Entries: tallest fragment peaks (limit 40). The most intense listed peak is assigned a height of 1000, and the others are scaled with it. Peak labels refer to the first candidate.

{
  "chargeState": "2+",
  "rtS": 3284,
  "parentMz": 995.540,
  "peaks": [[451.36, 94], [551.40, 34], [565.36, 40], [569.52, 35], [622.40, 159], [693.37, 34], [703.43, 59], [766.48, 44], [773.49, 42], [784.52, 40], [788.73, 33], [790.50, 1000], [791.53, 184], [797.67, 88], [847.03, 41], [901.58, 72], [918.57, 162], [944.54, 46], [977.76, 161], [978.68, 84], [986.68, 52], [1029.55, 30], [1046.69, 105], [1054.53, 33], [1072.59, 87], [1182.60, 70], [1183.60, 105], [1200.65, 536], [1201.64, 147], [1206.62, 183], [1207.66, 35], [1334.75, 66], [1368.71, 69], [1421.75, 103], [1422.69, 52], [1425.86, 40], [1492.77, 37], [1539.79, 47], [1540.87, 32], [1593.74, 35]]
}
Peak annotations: [(451.36, "y1 +K(tmtpro)"), (565.36, "y2 +N"), (622.40, "y3 +G"), (693.37, "y4 +A"), (790.50, "y5 +P"), (918.57, "y6 +Q"), (1046.69, "y7 +Q"), (1206.62, "y8 +C(cam)"), (1334.75, "y9 +Q"), (1421.75, "y10 +S"), (1492.77, "y11 +A"), (1593.74, "y12 +T"), (797.67, "y12++"), (847.03, "y13++ +V"), (569.52, "b6"), (784.52, "b8 +SQ"), (944.54, "b9 +C(cam)"), (1072.59, "b10 +Q"), (1200.65, "b11 +Q"), (1368.71, "b13 +PA"), (1425.86, "b14 +G"), (1539.79, "b15 +N"), (773.49, "y5-NH3"), (901.58, "y6-NH3"), (1029.55, "y7-NH3"), (551.40, "b6-H2O"), (766.48, "b8-H2O"), (1054.53, "b10-H2O"), (1182.60, "b11-H2O"), (1183.60, "b11-NH3"), (986.68, "precursor-H2O++"), (791.53, "y5 iso1"), (1201.64, "b11 iso1"), (1207.66, "y8 iso1"), (1422.69, "y10 iso1"), (1540.87, "b15 iso1")]
Candidates, best first:
1. ALLVTASQC(cam)QQPAGNK(tmtpro)	0.99
Explained intensity: 92% | Bond coverage: 13 of 15 | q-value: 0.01 | Protein: Adenylyl cyclase-associated protein 1 (Cap1, Q08163) | Taxon: Rattus norvegicus | Precursor neutral mass: 1989.065 Da

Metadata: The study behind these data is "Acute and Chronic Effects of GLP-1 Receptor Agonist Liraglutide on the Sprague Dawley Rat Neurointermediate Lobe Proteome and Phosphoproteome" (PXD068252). The biological source of the sample is Rattus norvegicus. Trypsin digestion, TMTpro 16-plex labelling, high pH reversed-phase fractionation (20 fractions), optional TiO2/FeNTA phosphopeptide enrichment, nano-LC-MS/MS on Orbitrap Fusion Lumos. Experimental condition: material: neurointermediate lobe of pituitary; strain: Sprague Dawley; fraction: 10. Enzyme used for proteolysis: trypsin. Acquisition details: instrument Orbitrap Fusion Lumos, fragmentation CID. Fragment tolerance: 0.5 m/z.